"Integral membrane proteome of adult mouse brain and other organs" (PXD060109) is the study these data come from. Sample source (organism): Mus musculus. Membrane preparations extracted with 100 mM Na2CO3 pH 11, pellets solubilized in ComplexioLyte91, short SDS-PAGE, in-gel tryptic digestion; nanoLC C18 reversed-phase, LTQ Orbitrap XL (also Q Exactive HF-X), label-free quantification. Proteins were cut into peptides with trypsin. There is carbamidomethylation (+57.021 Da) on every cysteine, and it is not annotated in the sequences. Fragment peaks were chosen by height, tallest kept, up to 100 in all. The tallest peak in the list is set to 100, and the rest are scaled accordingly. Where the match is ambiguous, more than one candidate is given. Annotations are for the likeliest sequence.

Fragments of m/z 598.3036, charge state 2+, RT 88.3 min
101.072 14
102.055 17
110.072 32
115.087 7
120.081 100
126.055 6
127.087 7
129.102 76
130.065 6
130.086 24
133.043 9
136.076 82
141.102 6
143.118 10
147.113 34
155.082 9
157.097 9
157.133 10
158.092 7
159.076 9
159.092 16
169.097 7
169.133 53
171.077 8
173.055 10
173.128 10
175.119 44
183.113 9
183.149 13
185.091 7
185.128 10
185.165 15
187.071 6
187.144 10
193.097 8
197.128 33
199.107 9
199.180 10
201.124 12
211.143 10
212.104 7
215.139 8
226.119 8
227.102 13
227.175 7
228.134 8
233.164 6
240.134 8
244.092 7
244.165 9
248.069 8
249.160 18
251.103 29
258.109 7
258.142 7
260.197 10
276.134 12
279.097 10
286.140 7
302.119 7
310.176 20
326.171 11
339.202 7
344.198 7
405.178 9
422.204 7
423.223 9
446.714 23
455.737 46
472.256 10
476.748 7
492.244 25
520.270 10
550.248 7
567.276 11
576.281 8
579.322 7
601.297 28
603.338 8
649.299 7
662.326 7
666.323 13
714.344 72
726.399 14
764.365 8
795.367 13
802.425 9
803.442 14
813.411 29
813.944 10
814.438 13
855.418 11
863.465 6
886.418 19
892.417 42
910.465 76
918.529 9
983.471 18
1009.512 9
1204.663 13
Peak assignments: {"y1": 147.11, "y2": 310.18, "y4": 567.28, "y5": 714.34, "y6": 813.41, "y7": 910.47, "y7²⁺": 455.74, "b2": 173.06, "b3": 286.14, "y1-H2O": 129.10, "y1-NH3": 130.09, "y4-NH3": 550.25, "a3": 258.14, "internal-DIP": 326.17, "internal-PVF": 344.20, "internal-FQE": 405.18, "internal-PVFQ": 472.26, "internal-PVFQE": 601.30, "internal-PVFQEY": 764.37, "immonium Q": 101.07, "immonium E": 102.06, "immonium F": 120.08, "immonium Y": 136.08}
Top candidate: GDIPVFQEYK
Conf.: 99%
Other contenders: n/a
Mods: none
Molecular formula: C56H82N12O17
Monoisotopic mass: 1194.5921 Da
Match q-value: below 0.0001
Protein: Cytochrome P450 2E1 (Cyp2e1, Q05421)
Taxon: Mus musculus
Stretches of unproven order: G1-D2, Q7-E8